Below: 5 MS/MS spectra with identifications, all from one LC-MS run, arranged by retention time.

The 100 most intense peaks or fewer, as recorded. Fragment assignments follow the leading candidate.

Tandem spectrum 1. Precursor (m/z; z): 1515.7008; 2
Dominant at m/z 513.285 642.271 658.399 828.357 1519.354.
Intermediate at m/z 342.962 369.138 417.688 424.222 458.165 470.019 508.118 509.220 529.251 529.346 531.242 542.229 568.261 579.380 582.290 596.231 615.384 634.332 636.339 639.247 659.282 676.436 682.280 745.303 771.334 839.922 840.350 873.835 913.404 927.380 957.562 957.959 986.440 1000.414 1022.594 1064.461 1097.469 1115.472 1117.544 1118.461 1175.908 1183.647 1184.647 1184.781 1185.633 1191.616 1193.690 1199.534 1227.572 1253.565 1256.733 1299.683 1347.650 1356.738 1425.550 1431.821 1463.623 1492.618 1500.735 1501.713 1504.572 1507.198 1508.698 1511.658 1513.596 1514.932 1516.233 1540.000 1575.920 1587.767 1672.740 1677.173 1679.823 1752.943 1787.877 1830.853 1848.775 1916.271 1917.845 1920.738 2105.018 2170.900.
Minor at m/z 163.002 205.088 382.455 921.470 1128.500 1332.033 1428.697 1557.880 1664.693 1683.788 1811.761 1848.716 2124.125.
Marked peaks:
- b4-NH3, 369.14
- y4, 529.35
- y5, 658.40
- b9, 828.36
- y7, 957.56
- b11, 986.44
- b12-NH3, 1097.47
- y9, 1183.65
- y9 13C, 1184.65
- y12, 1500.74
- precursor-NH3++, 1507.20
- y13, 1587.77
- y15, 1787.88
Likeliest peptide: QAGEAAGGWTGQESLSDSDPEIWELLQR - 90%
Mods: none
Protein's organism: Rattus norvegicus

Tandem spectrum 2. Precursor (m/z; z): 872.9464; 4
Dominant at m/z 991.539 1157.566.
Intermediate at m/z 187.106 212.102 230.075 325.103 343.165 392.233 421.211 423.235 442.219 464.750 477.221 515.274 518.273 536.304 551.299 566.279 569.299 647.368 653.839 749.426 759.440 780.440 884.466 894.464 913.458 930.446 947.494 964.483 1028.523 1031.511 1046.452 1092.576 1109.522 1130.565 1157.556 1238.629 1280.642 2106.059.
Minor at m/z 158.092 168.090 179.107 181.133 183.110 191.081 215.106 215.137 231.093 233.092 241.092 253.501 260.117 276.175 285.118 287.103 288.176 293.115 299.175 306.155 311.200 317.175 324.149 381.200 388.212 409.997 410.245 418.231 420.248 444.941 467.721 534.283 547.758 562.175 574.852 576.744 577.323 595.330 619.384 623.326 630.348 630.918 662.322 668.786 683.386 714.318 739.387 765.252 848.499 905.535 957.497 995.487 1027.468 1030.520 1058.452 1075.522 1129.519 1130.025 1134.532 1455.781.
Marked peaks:
- y1-NH3, 158.09
- internal EPPP, 421.21
- y3, 423.24
- internal RPFN, 515.27
- y5, 683.39
- y6, 780.44
- y16-H2O++, 947.49
- b8, 957.50
- y8, 991.54
- b9, 1028.52
- y9, 1092.58
- b10, 1157.57
- y12, 1455.78
Likeliest peptide: INSQRPFNAEPPPELLTESYITPNPIFFTR - 90%
Mods: none
Protein's organism: Rattus norvegicus

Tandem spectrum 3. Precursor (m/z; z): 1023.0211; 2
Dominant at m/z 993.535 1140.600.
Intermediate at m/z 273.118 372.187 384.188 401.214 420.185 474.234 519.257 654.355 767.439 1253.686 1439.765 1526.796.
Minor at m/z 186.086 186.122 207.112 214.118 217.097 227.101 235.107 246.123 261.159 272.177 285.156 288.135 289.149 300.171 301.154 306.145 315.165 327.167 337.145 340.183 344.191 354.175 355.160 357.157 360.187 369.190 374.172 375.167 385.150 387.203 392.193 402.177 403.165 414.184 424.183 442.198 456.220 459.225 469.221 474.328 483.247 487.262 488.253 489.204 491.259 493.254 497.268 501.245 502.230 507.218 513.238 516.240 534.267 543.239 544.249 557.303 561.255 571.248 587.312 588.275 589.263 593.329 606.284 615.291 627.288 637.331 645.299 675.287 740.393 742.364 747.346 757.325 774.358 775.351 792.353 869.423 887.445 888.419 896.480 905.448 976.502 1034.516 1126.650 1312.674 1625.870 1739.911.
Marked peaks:
- internal AN, 186.09
- internal NV-CO, 186.12
- a2, 207.11
- internal NV, 214.12
- b2-H2O, 217.10
- internal PE, 227.10
- b2, 235.11
- internal LF, 261.16
- internal WL-CO, 272.18
- internal SAN, 273.12
- internal ANV, 285.16
- b3-H2O, 288.14
- internal WL, 300.17
- b3, 306.15
- internal PEL, 340.18
- internal SWL-H2O, 369.19
- internal SANV, 372.19
- internal FPE, 374.17
- y3-NH3, 384.19
- internal SWL, 387.20
- a4, 392.19
- y3, 401.21
- b4-H2O, 402.18
- b4-NH3, 403.17
- b4, 420.19
- a5, 491.26
- y9++, 497.27
- b5-H2O, 501.25
- b5-NH3, 502.23
- b5, 519.26
- internal SWLF, 534.27
- y5, 557.30
- b6-H2O, 588.28
- b6-NH3, 589.26
- internal PELPGV, 593.33
- b6, 606.28
- y6-NH3, 637.33
- y6, 654.36
- y7, 767.44
- b7-H2O, 774.36
- b8-H2O, 887.45
- b8-NH3, 888.42
- y8, 896.48
- b8, 905.45
- y9-NH3, 976.50
- y9, 993.54
- b9-H2O, 1034.52
- y10, 1140.60
- y11, 1253.69
- y12, 1439.77
- y13, 1526.80
- y14, 1625.87
- y15, 1739.91
Likeliest peptide: FSANVSWLFPELPGVPER - 99%
Mods: none
Protein's organism: Rattus norvegicus

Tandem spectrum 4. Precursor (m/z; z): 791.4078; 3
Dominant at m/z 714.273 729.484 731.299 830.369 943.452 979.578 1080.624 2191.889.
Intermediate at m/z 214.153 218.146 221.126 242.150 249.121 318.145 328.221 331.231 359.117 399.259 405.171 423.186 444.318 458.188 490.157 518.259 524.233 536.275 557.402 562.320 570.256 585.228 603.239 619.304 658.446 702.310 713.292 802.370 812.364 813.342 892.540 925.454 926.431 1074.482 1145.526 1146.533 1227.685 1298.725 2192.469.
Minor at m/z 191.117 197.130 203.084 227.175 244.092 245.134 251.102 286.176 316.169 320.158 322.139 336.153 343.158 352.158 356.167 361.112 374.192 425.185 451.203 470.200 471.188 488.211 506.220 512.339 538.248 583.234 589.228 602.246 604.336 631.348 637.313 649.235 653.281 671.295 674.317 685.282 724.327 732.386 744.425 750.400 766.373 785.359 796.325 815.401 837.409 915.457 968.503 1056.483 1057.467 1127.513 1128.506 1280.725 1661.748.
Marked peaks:
- internal MA, 203.08
- a2, 214.15
- y2, 218.15
- internal FT-CO, 221.13
- internal II, 227.18
- b2, 242.15
- internal NE, 244.09
- internal FT, 249.12
- internal SY, 251.10
- internal ATI, 286.18
- internal LMA, 316.17
- internal FTS-H2O, 318.15
- internal AFT, 320.16
- internal SYA, 322.14
- internal TII, 328.22
- y3, 331.23
- internal FTS, 336.15
- internal NEV, 343.16
- b3-NH3, 356.17
- internal DNE, 359.12
- internal ATII, 399.26
- internal TSYA, 423.19
- y4, 444.32
- internal DNEV, 458.19
- b4-H2O, 470.20
- b4-NH3, 471.19
- b4, 488.21
- internal MDNE, 490.16
- y5, 557.40
- b5-NH3, 585.23
- b5, 602.25
- y6, 658.45
- b6-H2O, 713.29
- b6-NH3, 714.27
- y7, 729.48
- b6, 731.30
- a7, 802.37
- b7-H2O, 812.36
- b7-NH3, 813.34
- b7, 830.37
- y8, 892.54
- a8, 915.46
- b8-H2O, 925.45
- b8-NH3, 926.43
- b8, 943.45
- y9, 979.58
- b9-H2O, 1056.48
- b9-NH3, 1057.47
- b9, 1074.48
- y10, 1080.62
- b10-H2O, 1127.51
- b10-H2O 13C, 1128.51
- b10, 1145.53
- b10 13C, 1146.53
- y11, 1227.69
- y12-H2O, 1280.73
- y12, 1298.73
Likeliest peptide: QLMDNEVLMAFTSYATIILAK - 99%
Mods: none
Protein's organism: Rattus norvegicus

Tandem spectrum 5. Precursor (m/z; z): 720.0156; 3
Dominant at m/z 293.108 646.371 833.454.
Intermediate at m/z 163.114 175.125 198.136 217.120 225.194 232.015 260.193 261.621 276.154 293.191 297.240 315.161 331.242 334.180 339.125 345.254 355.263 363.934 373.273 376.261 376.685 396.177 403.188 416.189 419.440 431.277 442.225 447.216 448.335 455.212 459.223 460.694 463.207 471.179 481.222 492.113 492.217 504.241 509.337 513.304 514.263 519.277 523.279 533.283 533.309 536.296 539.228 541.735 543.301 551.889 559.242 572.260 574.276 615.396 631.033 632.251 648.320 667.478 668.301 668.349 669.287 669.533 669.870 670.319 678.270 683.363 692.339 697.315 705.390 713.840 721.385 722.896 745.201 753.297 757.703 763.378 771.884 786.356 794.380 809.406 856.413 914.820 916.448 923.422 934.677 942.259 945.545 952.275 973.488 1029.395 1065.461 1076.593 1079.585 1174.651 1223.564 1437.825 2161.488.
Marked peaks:
- y2, 260.19
- y5, 533.28
- y6, 646.37
- b6, 678.27
- y8, 945.55
- b9-NH3, 1065.46
- y9, 1076.59
Likeliest peptide: NFTGEEIQYMLWLSADLK - 90%
Mods: none
Protein's organism: Rattus norvegicus

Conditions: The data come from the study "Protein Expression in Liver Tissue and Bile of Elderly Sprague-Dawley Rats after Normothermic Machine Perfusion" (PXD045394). The sample was prepared from Rattus norvegicus. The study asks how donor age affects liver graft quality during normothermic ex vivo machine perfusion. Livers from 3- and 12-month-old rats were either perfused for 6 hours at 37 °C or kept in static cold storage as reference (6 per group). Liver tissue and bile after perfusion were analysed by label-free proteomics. Experimental condition: strain: Sprague-Dawley; material: liver tissue. The protease here was trypsin. The instrument in this experiment was impact II.